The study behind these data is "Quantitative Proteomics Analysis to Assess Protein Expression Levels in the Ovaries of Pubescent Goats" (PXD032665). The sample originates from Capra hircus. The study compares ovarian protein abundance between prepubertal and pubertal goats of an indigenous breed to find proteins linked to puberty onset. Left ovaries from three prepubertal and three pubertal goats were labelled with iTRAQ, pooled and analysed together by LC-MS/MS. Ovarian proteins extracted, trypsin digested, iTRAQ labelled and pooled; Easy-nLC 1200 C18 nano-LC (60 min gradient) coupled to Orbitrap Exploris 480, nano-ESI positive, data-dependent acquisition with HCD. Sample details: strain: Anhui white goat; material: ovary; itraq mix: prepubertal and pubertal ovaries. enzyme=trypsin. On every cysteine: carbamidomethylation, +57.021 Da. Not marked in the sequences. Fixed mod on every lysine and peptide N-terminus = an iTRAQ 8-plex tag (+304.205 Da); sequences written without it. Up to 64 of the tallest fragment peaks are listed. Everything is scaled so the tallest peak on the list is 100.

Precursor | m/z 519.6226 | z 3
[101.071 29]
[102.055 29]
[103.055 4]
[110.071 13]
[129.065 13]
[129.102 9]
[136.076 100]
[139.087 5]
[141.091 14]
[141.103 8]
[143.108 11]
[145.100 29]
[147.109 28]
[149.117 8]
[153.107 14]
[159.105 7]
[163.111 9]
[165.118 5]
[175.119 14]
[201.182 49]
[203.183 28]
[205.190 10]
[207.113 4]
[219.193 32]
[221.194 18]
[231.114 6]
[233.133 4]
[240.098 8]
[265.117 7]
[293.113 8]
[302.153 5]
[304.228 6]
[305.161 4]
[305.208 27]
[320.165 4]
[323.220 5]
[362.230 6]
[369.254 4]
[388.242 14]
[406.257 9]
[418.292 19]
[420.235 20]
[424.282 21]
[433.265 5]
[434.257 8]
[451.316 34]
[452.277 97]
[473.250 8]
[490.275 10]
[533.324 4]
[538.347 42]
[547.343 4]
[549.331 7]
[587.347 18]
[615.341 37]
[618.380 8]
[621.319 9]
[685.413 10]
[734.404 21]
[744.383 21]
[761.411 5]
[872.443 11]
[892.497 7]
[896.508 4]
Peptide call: FYEQFSK, very strong
Modifications: only the fixed ones | Formula: C60[13C]14H109N15[15N]2O19 | Monoisotopic mass: 1555.8496 Da | Precursor error: -2.3 ppm | Explained intensity: 43% | Bond coverage: 6 of 6 | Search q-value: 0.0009
Assignments:
[101.071 29] "imm. Q"
[102.055 29] "imm. E"
[103.055 4] "unassigned"
[110.071 13] "unassigned"
[129.065 13] "unassigned"
[129.102 9] "unassigned"
[136.076 100] "imm. Y"
[139.087 5] "unassigned"
[141.091 14] "unassigned"
[141.103 8] "unassigned"
[143.108 11] "unassigned"
[145.100 29] "unassigned"
[147.109 28] "unassigned"
[149.117 8] "unassigned"
[153.107 14] "unassigned"
[159.105 7] "unassigned"
[163.111 9] "unassigned"
[165.118 5] "unassigned"
[175.119 14] "unassigned"
[201.182 49] "unassigned"
[203.183 28] "unassigned"
[205.190 10] "unassigned"
[207.113 4] "unassigned"
[219.193 32] "unassigned"
[221.194 18] "unassigned"
[231.114 6] "unassigned"
[233.133 4] "unassigned"
[240.098 8] "unassigned"
[265.117 7] "unassigned"
[293.113 8] "unassigned"
[302.153 5] "unassigned"
[304.228 6] "unassigned"
[305.161 4] "unassigned"
[305.208 27] "unassigned"
[320.165 4] "unassigned"
[323.220 5] "unassigned"
[362.230 6] "unassigned"
[369.254 4] "unassigned"
[388.242 14] "unassigned"
[406.257 9] "unassigned"
[418.292 19] "unassigned"
[420.235 20] "unassigned"
[424.282 21] "a1"
[433.265 5] "unassigned"
[434.257 8] "unassigned"
[451.316 34] "y1"
[452.277 97] "b1"
[473.250 8] "unassigned"
[490.275 10] "unassigned"
[533.324 4] "unassigned"
[538.347 42] "y2"
[547.343 4] "unassigned"
[549.331 7] "unassigned"
[587.347 18] "a2"
[615.341 37] "b2"
[618.380 8] "unassigned"
[621.319 9] "unassigned"
[685.413 10] "y3"
[734.404 21] "unassigned"
[744.383 21] "b3"
[761.411 5] "unassigned"
[872.443 11] "b4"
[892.497 7] "unassigned"
[896.508 4] "unassigned"